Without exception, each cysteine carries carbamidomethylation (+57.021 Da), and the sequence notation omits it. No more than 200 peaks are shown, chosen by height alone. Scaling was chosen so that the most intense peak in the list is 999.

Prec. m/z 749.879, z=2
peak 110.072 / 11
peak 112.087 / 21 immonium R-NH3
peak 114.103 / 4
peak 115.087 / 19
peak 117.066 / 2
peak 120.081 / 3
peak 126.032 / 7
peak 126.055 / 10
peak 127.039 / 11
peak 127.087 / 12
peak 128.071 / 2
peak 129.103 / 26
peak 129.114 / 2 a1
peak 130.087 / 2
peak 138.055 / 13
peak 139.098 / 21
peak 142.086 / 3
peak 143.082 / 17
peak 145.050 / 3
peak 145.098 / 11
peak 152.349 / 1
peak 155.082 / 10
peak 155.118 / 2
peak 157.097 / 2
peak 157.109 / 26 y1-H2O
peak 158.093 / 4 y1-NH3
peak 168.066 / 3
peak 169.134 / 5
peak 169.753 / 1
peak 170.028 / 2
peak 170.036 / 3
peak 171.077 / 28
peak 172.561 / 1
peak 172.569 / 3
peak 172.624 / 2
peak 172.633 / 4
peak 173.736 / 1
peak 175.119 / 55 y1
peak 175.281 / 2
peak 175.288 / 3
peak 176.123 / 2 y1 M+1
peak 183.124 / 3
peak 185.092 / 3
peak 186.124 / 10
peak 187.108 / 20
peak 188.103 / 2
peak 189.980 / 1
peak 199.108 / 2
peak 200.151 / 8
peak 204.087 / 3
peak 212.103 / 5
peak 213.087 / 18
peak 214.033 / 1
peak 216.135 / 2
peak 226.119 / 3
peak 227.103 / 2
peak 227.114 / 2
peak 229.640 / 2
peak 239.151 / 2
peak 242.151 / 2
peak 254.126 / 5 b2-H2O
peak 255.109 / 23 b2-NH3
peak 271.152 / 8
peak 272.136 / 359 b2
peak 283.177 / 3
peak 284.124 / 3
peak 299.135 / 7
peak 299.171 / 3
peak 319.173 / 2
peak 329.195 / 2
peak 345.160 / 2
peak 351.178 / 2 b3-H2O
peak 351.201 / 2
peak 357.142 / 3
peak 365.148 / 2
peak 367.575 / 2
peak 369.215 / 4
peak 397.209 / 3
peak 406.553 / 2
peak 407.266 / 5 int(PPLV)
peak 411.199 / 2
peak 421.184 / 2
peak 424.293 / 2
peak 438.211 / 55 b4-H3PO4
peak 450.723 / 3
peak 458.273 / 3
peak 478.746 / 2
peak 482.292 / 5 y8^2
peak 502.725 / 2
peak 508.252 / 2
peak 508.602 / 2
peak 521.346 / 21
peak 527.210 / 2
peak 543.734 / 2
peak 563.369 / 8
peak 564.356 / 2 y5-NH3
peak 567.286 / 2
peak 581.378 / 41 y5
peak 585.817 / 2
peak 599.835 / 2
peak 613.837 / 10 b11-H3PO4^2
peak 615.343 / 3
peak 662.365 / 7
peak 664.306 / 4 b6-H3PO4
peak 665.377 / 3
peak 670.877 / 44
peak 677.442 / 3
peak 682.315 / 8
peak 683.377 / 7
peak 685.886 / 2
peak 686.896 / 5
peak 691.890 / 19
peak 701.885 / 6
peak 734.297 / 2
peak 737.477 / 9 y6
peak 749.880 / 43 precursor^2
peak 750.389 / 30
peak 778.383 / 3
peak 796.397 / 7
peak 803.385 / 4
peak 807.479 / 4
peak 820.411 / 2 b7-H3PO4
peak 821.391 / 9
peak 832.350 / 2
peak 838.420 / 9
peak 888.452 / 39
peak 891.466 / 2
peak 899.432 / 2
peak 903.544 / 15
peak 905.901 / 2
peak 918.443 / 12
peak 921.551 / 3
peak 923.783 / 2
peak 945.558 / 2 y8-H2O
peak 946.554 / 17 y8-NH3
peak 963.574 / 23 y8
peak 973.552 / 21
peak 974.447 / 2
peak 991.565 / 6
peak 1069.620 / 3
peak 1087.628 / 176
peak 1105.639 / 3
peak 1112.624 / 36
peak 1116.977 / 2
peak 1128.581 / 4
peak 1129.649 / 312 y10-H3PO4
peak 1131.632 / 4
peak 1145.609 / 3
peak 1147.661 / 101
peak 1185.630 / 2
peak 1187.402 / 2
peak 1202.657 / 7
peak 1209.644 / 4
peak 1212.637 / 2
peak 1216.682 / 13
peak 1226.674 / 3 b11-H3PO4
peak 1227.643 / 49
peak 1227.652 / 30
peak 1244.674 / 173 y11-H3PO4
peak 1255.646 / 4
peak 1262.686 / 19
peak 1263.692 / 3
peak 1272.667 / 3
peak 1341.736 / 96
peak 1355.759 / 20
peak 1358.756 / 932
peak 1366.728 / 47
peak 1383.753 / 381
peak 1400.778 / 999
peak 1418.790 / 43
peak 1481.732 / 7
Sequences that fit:
  RDPS[Phospho]PERPPLVR (fairly high, 90%)
Formula: C61H104N21O21P | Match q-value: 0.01 | Stretches of unproven order: R1-D2, P3-S4, P5-E6, P8-V11

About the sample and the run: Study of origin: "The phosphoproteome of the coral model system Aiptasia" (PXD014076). The sample comes from Exaiptasia diaphana. The sample: material: whole anemones; extract: TiO2 phosphopeptide enrichment after high pH fractionation. The peptides come from proteins digested with trypsin. Processing: isotope clusters collapsed and converted to charge 1; other peaks left as measured.